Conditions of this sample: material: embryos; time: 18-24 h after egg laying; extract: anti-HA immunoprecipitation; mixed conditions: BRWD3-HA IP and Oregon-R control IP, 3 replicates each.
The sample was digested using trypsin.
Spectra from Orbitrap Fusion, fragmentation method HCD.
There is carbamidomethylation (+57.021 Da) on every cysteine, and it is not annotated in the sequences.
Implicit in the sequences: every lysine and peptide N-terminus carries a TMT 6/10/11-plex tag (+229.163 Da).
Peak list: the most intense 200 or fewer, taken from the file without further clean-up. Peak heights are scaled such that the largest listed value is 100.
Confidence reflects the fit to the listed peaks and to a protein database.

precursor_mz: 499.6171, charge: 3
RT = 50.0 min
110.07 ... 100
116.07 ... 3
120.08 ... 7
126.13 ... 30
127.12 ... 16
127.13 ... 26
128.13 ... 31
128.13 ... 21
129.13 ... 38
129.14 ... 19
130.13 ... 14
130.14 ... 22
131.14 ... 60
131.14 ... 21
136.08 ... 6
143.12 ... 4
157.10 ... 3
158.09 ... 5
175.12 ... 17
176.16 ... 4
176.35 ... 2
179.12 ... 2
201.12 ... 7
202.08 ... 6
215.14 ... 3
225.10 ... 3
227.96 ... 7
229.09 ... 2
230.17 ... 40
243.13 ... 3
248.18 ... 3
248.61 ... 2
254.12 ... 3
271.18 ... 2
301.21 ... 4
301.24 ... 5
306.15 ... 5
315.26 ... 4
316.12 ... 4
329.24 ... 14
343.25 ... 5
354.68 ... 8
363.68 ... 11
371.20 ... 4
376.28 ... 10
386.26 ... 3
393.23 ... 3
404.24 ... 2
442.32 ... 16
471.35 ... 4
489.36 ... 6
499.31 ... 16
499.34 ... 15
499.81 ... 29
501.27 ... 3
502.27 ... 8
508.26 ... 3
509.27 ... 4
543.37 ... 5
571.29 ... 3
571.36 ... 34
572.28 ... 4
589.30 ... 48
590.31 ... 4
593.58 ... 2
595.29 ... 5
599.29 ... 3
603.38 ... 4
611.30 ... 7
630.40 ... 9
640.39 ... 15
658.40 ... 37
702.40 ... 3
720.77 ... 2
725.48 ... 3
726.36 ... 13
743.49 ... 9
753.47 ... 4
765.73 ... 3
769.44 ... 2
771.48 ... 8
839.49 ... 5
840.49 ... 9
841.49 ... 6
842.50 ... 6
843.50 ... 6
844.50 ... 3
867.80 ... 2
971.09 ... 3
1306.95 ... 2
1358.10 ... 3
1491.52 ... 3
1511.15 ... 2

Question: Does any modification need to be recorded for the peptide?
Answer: No modifications to list.

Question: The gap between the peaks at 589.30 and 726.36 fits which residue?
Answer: gap=137.06; residue=histidine (H); residue mass=137.06

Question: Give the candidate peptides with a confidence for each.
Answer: VLESLHSNNVR 99%

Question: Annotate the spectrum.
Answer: 110.07 -> Imm-H, 126.13 -> reporter, 127.12 -> reporter, 127.13 -> reporter, 128.13 -> reporter, 128.13 -> reporter, 129.13 -> reporter, 129.14 -> reporter, 130.13 -> reporter, 130.14 -> reporter, 131.14 -> reporter, 131.14 -> reporter, 158.09 -> y1-NH3, 175.12 -> y1, 201.12 -> internal-SL, 202.08 -> internal-SN, 215.14 -> internal-LE-CO, 225.10 -> internal-HS, 229.09 -> internal-NN, 230.17 -> tag ion, 243.13 -> internal-LE, 301.24 -> a1, 316.12 -> internal-SNN, 329.24 -> b1, 354.68 -> y6-H2O^2+, 363.68 -> y6^2+, 371.20 -> y3-NH3, 442.32 -> b2, 502.27 -> y4, 543.37 -> a3, 571.29 -> y5-H2O, 571.36 -> b3, 572.28 -> y5-NH3, 589.30 -> y5, 590.31 -> y5 isotope, 630.40 -> a4, 640.39 -> b4-H2O, 658.40 -> b4, 726.36 -> y6, 743.49 -> a5, 753.47 -> b5-H2O, 771.48 -> b5

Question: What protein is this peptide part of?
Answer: UDP-glucose:glycoprotein glucosyltransferase (Uggt, Q09332), residues 408 to 418.

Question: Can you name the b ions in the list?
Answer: b1, b2, b3, b4 and b5.

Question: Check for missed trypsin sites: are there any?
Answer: Zero.